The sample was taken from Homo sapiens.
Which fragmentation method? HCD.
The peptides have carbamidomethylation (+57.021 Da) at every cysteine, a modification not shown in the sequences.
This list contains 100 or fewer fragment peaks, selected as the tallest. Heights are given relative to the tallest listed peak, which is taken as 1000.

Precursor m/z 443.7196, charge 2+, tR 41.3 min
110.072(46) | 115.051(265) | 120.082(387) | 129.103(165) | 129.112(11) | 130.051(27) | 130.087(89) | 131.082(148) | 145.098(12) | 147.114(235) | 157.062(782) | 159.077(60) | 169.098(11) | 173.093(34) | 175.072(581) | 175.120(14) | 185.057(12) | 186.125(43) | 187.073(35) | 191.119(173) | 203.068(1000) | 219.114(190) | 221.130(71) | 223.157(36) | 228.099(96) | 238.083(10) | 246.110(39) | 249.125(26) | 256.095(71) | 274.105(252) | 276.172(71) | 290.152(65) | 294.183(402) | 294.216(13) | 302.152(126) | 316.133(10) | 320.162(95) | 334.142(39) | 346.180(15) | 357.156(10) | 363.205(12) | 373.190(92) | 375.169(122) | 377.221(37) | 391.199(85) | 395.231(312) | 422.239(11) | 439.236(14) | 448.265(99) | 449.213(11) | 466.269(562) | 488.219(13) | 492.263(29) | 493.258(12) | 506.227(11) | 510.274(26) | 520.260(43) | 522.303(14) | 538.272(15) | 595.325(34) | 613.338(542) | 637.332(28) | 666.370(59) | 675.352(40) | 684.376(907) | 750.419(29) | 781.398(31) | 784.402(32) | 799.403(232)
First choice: SDAFATFK
Est. probability: 0.99
Matched intensity: 76% | Observed mass: 885.425 Da | Order not shown by the fragments: none
Matched peaks:
147.114  y1
294.183  y2
395.231  y3
466.269  y4
613.338  y5
684.376  y6
799.403  y7
203.068  b2
274.105  b3
129.103  y1-H2O
130.087  y1-NH3
276.172  y2-H2O
377.221  y3-H2O
595.325  y5-H2O
666.370  y6-H2O
781.398  y7-H2O
391.199  y7-H2O²⁺
185.057  b2-H2O
256.095  b3-H2O
175.072  a2
246.110  a3
145.098  int AT-CO
159.077  int DA-CO
173.093  int AT
187.073  int DA
191.119  int AF-CO
219.114  int AF
221.130  int TF-CO
249.125  int TF
290.152  int AFA
302.152  int FAT-H2O
320.162  int FAT
334.142  int DAF
120.082  imm. F